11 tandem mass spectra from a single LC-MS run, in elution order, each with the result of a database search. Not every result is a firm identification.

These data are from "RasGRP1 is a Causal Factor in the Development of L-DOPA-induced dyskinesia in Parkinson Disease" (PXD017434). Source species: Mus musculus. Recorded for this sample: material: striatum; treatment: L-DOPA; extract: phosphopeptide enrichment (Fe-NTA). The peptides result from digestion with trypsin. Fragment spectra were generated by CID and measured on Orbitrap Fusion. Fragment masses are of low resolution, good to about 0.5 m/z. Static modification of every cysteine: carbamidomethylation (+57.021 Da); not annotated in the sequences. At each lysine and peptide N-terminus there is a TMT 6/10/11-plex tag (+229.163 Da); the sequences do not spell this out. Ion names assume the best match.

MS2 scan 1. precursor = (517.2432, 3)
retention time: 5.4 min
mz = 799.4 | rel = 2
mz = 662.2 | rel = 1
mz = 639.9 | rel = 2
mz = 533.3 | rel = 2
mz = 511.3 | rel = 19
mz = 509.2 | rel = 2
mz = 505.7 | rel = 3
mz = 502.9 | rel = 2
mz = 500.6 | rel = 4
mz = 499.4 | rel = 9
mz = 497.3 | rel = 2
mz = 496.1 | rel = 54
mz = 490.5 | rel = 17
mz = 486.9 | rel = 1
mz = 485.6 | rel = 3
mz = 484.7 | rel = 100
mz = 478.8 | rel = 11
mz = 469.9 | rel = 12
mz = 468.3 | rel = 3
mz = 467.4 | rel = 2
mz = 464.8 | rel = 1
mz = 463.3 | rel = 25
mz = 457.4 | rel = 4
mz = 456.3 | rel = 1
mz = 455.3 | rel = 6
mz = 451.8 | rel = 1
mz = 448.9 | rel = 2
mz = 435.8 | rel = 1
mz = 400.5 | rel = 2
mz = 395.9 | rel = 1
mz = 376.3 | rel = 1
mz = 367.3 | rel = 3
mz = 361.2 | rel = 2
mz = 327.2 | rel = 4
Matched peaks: 327.2 = b4-H3PO4(2+), 455.3 = b2-H3PO4, 456.3 = b2-H3PO4 13C, 484.7 = prec-H3PO4(3+), 490.5 = y8-H2O(2+), 499.4 = y8(2+), 509.2 = b6(2+), 511.3 = prec-H2O(3+), 799.4 = y6
Rank 1: RS[Phospho]PTHEM[Oxidation]NPR
Probability: 0.90
Alternatives: RSPT[Phospho]HEM[Oxidation]NPR (0.05)
Localization is not certain.
Theoretical neutral mass: 1548.7071 Da
Precursor error: +0.4 ppm
Cleavages seen: 3 of 9
Source protein: Opalin (Opalin, Q7M750)

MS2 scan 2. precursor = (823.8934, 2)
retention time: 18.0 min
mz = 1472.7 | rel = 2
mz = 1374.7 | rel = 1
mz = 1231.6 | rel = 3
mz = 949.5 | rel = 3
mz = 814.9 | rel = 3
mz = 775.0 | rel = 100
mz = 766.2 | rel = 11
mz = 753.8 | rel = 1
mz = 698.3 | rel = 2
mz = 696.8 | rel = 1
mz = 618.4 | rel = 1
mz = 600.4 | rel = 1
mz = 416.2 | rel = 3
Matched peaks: 416.2 = b2, 600.4 = b4-H3PO4, 698.3 = b4, 775.0 = prec-H3PO4(2+), 814.9 = prec-H2O(2+), 949.5 = y6, 1231.6 = y8, 1374.7 = b9-H3PO4, 1472.7 = b9
Rank 1: ADS[Phospho]DSSQKDR
Probability: 0.80

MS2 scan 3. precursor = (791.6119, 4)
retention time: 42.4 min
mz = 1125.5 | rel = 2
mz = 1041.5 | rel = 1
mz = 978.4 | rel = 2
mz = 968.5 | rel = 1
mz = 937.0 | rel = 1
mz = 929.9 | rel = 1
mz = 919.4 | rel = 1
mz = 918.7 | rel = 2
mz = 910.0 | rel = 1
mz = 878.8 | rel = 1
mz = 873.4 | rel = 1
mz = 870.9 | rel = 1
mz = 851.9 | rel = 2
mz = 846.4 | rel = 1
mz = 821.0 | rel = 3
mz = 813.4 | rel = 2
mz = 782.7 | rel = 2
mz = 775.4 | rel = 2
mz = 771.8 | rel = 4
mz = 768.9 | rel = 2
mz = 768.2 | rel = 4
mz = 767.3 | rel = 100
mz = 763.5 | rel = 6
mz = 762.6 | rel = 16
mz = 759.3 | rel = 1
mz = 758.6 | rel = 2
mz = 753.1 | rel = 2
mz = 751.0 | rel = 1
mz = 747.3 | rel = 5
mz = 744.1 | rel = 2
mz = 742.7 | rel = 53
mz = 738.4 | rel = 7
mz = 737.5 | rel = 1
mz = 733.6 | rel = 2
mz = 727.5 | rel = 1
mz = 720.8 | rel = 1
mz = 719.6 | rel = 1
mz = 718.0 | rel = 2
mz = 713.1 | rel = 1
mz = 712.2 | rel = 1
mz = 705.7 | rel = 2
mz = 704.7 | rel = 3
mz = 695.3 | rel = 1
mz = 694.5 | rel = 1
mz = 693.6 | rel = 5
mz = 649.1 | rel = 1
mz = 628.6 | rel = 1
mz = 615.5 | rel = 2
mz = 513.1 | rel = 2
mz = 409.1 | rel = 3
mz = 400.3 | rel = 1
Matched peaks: 615.5 = y6(2+), 762.6 = b9(2+), 767.3 = prec-H3PO4(4+), 771.8 = y9-H3PO4(2+), 821.0 = y9(2+), 851.9 = b16-H3PO4(3+), 978.4 = y12(2+)
Rank 1: KDDSHS[Phospho]AEDS[Phospho]EDEKDDHK
Probability: 0.65
Alternatives: KDDS[Phospho]HSAEDS[Phospho]EDEKDDHK (0.30)
Localization is not certain.
Source protein: Nuclear ubiquitous casein and cyclin-dependent kinase substrate 1 (Nucks1, Q80XU3)

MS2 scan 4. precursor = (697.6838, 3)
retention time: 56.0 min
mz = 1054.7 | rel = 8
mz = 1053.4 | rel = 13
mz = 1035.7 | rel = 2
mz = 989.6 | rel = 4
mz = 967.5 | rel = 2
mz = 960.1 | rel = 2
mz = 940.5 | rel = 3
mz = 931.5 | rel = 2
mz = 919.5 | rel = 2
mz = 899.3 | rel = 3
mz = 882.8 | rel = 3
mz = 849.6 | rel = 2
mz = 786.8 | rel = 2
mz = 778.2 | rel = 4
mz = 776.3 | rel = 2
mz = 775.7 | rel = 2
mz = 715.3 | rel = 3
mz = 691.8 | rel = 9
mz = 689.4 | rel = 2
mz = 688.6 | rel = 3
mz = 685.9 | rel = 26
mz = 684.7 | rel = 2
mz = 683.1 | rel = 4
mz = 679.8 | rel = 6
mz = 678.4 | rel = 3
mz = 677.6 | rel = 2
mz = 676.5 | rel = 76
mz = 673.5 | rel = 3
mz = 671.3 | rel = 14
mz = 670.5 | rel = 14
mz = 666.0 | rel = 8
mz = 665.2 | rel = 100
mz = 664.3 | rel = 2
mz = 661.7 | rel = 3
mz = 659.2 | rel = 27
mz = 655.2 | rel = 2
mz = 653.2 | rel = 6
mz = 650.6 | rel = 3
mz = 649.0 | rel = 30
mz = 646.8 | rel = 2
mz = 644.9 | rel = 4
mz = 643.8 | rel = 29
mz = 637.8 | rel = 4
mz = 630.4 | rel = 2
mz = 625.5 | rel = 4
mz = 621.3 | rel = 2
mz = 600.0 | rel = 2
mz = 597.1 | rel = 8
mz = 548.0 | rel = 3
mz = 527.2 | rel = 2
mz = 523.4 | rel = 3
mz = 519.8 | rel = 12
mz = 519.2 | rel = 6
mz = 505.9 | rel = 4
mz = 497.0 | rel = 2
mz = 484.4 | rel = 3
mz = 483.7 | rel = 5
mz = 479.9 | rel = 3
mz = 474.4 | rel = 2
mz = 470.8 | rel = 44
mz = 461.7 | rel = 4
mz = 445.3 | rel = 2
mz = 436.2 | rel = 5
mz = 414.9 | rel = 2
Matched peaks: 470.8 = b7-H3PO4(2+), 523.4 = y2, 548.0 = b9-H3PO4(2+), 665.2 = prec-H3PO4(3+), 670.5 = b12-H3PO4(2+), 691.8 = prec-H2O(3+), 899.3 = y6, 940.5 = b7-H3PO4, 1053.4 = y8
Rank 1: TSTPVRS[Phospho]PGGSTMM[Oxidation]K
Probability: 0.80
Alternatives: TSTPVRS[Phospho]PGGSTM[Oxidation]MK (0.20)
Localization is not certain.
Source protein: Paralemmin-1 (Palm, Q9Z0P4)

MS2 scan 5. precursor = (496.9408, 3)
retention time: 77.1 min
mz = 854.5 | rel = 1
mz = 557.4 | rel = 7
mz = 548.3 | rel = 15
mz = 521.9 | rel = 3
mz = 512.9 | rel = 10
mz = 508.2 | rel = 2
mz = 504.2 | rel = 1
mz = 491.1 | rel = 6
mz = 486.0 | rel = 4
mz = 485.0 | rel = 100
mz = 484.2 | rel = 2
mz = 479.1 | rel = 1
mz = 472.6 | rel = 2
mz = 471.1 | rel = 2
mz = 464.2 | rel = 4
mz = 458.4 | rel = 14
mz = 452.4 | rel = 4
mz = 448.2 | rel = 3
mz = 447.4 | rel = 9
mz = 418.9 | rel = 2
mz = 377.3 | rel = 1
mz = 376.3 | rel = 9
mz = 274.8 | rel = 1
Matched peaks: 376.3 = y1, 377.3 = y1 13C, 447.4 = y2, 448.2 = y2 13C, 472.6 = b8-H3PO4(2+), 491.1 = prec-H2O(3+), 512.9 = b8-H2O(2+), 521.9 = b8(2+), 548.3 = y3, 557.4 = b9(2+), 854.5 = b6
Rank 1: TIS[Phospho]VSGSTAK
Probability: 0.45
Alternatives: T[Phospho]ISVSGSTAK (0.30); TISVS[Phospho]GSTAK (0.20)
Localization is not certain.
Source protein: DmX-like protein 2 (Dmxl2, Q8BPN8)

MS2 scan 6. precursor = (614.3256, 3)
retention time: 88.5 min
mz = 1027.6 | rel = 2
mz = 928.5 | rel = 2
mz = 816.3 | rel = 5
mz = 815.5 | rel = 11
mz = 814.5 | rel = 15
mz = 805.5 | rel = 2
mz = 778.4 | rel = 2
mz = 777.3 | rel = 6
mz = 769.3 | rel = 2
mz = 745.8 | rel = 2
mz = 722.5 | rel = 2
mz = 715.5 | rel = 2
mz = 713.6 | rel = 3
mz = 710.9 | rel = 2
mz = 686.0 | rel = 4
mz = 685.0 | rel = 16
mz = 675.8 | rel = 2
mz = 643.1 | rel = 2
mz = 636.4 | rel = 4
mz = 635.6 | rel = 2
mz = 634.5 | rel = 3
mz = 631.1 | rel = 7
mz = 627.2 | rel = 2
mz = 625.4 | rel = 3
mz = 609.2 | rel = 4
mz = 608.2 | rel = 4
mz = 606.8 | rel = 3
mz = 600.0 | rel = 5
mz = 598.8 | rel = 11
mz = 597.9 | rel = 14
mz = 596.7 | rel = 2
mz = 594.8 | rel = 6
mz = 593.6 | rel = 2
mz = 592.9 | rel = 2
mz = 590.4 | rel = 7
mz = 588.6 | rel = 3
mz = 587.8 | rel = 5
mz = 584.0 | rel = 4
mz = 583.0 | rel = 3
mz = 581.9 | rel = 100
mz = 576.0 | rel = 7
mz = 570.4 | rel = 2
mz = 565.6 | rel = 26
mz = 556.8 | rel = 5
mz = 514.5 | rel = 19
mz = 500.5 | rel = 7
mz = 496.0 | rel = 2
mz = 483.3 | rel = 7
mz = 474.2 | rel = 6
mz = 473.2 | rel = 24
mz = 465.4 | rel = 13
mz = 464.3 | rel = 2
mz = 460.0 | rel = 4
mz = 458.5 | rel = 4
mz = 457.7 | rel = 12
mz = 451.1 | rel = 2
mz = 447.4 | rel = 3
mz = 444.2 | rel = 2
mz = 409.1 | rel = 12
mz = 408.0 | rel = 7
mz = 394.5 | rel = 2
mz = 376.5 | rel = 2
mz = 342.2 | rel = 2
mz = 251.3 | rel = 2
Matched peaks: 409.1 = b6-H3PO4(2+), 457.7 = b6(2+), 465.4 = b7-H3PO4(2+), 473.2 = y2, 474.2 = y2 13C, 483.3 = b3-H3PO4, 514.5 = b7(2+), 570.4 = y3-H2O, 581.9 = prec-H3PO4(3+), 631.1 = y9(2+), 685.0 = b10(2+), 777.3 = b5, 778.4 = b5 13C, 814.5 = y5
Rank 1: S[Phospho]PSPVHLPEDPK
Probability: 0.50
Alternatives: SPS[Phospho]PVHLPEDPK (0.45)
Localization is not certain.
Source protein: La-related protein 4B (Larp4b, Q6A0A2)

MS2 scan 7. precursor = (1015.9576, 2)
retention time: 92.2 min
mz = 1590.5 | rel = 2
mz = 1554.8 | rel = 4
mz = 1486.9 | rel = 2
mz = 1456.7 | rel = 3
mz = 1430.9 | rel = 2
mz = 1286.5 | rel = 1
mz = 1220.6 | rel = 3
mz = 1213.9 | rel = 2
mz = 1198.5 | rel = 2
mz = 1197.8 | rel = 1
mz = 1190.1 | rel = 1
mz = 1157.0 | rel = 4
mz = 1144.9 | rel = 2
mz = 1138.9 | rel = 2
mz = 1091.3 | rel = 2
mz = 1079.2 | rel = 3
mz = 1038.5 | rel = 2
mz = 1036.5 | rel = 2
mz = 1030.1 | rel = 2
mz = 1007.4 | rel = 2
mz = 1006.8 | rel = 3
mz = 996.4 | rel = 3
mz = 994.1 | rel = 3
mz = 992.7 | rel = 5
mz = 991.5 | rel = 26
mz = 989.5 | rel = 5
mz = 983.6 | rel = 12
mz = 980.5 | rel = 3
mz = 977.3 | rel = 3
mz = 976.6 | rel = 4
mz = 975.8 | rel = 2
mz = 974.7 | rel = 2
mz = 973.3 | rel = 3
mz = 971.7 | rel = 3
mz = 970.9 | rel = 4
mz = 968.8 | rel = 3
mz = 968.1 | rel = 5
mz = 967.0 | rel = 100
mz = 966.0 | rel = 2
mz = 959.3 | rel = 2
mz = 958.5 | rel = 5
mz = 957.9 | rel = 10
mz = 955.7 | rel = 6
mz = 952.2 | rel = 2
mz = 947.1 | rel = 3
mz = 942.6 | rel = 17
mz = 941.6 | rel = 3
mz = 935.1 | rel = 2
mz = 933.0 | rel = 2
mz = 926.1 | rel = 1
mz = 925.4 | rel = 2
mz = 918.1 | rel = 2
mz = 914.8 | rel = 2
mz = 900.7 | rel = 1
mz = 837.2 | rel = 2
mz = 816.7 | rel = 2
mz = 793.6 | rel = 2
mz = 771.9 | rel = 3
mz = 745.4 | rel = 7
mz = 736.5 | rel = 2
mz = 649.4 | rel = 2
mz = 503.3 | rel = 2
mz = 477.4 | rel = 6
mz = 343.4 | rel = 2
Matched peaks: 477.4 = y4, 503.3 = b2, 745.4 = b4, 793.6 = y8, 942.6 = b7-H3PO4, 967.0 = prec-H3PO4(2+), 991.5 = y10, 1197.8 = b10-H3PO4, 1198.5 = y12-NH3, 1220.6 = b9-H2O, 1456.7 = b13-H3PO4, 1554.8 = b13
Rank 1: ICLEAGS[Phospho]PTGSGDQSSR
Probability: 0.99
Theoretical neutral mass: 2029.8979 Da
Precursor error: +1.4 ppm
Cleavages seen: 5 of 16
Source protein: APC membrane recruitment protein 2 (Amer2, Q8CCJ4)

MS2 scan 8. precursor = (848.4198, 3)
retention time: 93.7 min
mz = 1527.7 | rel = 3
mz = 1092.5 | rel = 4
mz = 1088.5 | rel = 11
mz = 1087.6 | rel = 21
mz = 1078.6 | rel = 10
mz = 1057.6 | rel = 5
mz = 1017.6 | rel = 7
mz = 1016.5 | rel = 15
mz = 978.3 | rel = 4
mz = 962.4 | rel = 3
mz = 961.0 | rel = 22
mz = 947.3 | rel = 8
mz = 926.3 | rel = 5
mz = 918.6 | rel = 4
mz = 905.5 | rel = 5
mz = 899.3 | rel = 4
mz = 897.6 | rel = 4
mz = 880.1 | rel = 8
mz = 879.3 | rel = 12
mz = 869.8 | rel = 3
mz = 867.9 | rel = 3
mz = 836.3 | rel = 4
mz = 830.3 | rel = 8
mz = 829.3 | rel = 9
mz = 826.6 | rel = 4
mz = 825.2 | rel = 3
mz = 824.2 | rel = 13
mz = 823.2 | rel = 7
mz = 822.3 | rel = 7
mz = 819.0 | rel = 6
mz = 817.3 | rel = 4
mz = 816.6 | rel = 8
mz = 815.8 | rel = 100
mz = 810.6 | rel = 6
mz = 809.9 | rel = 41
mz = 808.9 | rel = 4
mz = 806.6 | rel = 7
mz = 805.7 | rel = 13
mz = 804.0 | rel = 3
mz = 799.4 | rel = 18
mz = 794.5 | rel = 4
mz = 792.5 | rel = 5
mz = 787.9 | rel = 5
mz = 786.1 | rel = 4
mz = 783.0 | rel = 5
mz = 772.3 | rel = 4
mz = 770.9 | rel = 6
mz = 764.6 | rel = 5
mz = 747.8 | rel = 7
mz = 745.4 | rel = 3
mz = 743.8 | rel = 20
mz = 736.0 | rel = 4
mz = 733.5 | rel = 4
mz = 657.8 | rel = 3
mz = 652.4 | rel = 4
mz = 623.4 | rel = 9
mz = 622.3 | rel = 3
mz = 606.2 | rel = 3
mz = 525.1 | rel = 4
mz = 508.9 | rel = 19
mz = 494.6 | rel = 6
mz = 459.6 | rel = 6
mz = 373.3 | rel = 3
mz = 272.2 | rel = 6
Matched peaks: 272.2 = y2, 508.9 = b6(2+), 606.2 = y5-NH3, 623.4 = y5, 743.8 = b10(2+), 794.5 = b11(2+), 805.7 = y14-NH3(2+), 815.8 = prec-H3PO4(3+), 823.2 = b12(2+), 879.3 = b13(2+), 899.3 = y7, 961.0 = b14(2+), 1016.5 = b6, 1017.6 = b6 13C, 1057.6 = y9, 1087.6 = b17-H3PO4(2+), 1527.7 = y13
Rank 1: KGESGVPEEDTGLYPSS[Phospho]PR
Probability: 0.90
Alternatives: KGESGVPEEDTGLYPS[Phospho]SPR (0.05)
Localization is not certain.
Theoretical neutral mass: 2542.2358 Da
Precursor error: +0.7 ppm
Cleavages seen: 7 of 18
Source protein: LysM and putative peptidoglycan-binding domain-containing protein 1 (Lysmd1, Q9D0E3)

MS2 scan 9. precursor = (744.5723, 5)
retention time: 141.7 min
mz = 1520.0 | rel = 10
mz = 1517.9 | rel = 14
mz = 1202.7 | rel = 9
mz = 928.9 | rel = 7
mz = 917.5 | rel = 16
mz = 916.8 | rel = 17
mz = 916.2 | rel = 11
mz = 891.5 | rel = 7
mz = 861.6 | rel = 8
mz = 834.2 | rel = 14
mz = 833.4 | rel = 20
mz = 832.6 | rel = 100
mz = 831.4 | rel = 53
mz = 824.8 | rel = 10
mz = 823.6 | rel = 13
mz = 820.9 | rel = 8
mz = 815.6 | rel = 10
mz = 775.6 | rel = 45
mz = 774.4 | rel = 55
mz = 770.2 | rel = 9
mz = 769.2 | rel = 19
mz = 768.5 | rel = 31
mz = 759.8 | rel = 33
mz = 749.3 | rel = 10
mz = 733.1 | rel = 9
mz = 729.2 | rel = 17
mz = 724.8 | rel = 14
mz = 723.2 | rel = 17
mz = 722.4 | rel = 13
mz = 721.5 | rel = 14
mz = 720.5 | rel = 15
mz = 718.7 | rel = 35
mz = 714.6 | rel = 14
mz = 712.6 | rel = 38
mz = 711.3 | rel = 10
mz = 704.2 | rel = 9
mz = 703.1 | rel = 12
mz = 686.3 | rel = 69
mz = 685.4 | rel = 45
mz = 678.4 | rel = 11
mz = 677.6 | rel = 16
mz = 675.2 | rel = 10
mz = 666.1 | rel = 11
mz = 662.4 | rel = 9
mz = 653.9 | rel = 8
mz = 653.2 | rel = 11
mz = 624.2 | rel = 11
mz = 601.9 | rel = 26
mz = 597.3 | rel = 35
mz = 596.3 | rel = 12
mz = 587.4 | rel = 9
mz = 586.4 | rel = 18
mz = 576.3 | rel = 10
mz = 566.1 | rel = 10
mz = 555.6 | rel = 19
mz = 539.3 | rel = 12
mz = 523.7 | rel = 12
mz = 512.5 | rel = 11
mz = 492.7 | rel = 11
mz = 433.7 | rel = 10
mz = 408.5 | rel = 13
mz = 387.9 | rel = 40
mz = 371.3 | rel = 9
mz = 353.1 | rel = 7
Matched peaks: 387.9 = y8(2+), 586.4 = b3, 587.4 = b3 13C, 685.4 = b4, 768.5 = b5-H3PO4, 774.4 = y8, 823.6 = y19-H2O(2+), 831.4 = y9, 832.6 = y19(2+), 916.8 = y21(2+), 1202.7 = b9, 1517.9 = y33(2+) or b12
Rank 1: EQVVT[Phospho]PPAASDIPADSPAPAPPGPTGSAGPPGPPGPR
Probability: 0.85
Theoretical neutral mass: 3717.8243 Da
Precursor error: +0.2 ppm
Cleavages seen: 7 of 36
Source protein: SH3-containing GRB2-like protein 3-interacting protein 1 (Sgip1, Q8VD37)

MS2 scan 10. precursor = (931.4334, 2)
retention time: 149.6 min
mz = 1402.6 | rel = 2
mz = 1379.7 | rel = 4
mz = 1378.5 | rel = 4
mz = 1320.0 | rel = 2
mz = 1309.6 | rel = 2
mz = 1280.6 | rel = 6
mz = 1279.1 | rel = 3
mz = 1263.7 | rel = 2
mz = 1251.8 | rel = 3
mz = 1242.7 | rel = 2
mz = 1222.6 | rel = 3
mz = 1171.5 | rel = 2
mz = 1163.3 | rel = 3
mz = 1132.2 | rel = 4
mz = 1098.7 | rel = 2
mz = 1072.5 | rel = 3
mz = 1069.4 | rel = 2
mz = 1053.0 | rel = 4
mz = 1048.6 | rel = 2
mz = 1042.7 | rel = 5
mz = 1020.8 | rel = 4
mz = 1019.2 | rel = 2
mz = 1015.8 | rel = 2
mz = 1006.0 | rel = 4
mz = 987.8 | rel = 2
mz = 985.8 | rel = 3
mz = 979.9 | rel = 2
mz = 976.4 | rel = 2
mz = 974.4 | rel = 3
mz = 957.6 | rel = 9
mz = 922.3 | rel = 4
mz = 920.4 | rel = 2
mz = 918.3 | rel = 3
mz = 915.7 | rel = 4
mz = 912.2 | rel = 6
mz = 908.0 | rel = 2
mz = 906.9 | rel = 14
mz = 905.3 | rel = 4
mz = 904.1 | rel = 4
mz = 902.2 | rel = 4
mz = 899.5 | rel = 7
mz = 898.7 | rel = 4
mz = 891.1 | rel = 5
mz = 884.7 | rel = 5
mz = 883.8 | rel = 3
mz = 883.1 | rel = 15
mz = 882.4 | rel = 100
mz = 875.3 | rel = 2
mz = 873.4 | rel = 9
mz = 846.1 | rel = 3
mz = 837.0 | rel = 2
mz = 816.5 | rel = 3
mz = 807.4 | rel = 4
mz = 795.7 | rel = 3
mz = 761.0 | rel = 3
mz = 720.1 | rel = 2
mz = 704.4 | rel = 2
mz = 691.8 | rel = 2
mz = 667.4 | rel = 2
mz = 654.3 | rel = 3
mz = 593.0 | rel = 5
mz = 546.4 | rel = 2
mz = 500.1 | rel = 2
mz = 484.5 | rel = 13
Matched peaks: 484.5 = y4, 807.4 = b5-H3PO4, 882.4 = prec-H3PO4(2+), 957.6 = y9, 1072.5 = y10, 1263.7 = b9, 1280.6 = b10-H3PO4, 1378.5 = b10
Rank 1: MYS[Phospho]VDGVSDDVPIR
Probability: 0.90
Theoretical neutral mass: 1860.8532 Da
Precursor error: -0.5 ppm
Cleavages seen: 4 of 13
Source protein: NMDA receptor synaptonuclear signaling and neuronal migration factor (Nsmf, Q99NF2)

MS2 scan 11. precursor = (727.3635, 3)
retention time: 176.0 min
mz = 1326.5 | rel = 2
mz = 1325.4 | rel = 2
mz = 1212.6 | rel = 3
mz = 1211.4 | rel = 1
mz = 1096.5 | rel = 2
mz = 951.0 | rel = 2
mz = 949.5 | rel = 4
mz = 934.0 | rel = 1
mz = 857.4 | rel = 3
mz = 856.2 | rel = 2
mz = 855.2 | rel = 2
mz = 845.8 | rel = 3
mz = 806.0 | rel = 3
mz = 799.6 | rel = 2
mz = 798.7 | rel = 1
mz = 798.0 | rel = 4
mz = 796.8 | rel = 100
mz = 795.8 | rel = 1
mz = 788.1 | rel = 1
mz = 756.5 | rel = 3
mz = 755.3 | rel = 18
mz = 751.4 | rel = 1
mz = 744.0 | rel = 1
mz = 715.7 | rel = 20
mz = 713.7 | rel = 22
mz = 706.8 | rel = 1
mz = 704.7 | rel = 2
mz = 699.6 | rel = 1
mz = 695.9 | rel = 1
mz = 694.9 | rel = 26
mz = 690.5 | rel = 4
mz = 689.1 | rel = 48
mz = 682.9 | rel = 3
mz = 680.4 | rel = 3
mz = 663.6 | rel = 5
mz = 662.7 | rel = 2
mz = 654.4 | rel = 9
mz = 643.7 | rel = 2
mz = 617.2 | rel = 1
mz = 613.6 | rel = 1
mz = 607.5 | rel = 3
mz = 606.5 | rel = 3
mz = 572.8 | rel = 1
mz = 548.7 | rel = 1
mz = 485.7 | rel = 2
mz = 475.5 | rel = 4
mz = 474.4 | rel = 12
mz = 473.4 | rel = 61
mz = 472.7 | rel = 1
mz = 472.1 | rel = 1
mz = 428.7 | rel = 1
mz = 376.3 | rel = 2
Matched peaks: 376.3 = y1, 473.4 = y2, 474.4 = y2 13C, 606.5 = b9(2+), 654.4 = y3, 694.9 = prec-H3PO4(3+), 713.7 = b11(2+), 755.3 = y4, 949.5 = b7
Rank 1: GMYDGPVFDLTTT[Phospho]PK
Probability: 0.98
Theoretical neutral mass: 2179.0678 Da
Precursor error: +0.4 ppm
Cleavages seen: 6 of 14
Source protein: Dihydropyrimidinase-related protein 3 (Dpysl3, Q62188)